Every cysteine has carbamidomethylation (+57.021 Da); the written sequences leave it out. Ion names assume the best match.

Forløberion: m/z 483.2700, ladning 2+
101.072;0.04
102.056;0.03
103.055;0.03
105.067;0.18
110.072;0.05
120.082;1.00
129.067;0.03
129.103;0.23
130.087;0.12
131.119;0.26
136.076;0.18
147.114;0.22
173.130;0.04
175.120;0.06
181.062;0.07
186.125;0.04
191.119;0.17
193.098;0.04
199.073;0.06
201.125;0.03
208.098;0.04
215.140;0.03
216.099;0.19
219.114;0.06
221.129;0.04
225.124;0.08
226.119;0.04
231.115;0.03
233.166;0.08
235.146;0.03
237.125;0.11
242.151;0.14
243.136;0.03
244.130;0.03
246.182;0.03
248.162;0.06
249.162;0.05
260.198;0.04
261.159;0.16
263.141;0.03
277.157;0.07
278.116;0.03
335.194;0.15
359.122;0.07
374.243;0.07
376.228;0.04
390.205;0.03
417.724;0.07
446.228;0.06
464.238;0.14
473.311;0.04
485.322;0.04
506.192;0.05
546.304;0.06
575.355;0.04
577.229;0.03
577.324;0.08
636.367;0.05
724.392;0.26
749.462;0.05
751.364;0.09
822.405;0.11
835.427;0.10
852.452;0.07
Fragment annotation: 120.082 = immonium F, 724.392 = y_6, 129.103 = y_1-H2O, 147.114 = y_1, 335.194 = y_3, 242.151 = b_2, 464.238 = y_4, 130.087 = y_1-NH3, 835.427 = y_7-NH3, 577.324 = y_5, 225.124 = b_2-NH3, 852.452 = y_7, 417.724 = y_7-H2O^2, 446.228 = y_4-H2O, 248.162 = y_2, 101.072 = immonium Q, 215.140 = internal IE-CO, 102.056 = immonium E, 390.205 = internal FIE, 243.136 = internal IE
Call: IQFIESTK (99%)
Modified residues: none
Intensity explained: 49%
Backbone bonds with an ion: 7 of 7
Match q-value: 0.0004
Precursor neutral mass: 964.525 Da
Order not fixed by the main ion series: none

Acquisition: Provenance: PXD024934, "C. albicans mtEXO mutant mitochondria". Taxonomy: Candida albicans. The sample: material: isolated mitochondria; extract: FASP trypsin digest. The protease used was trypsin. The measurements used LTQ Orbitrap Elite as the mass spectrometer and HCD for fragmentation.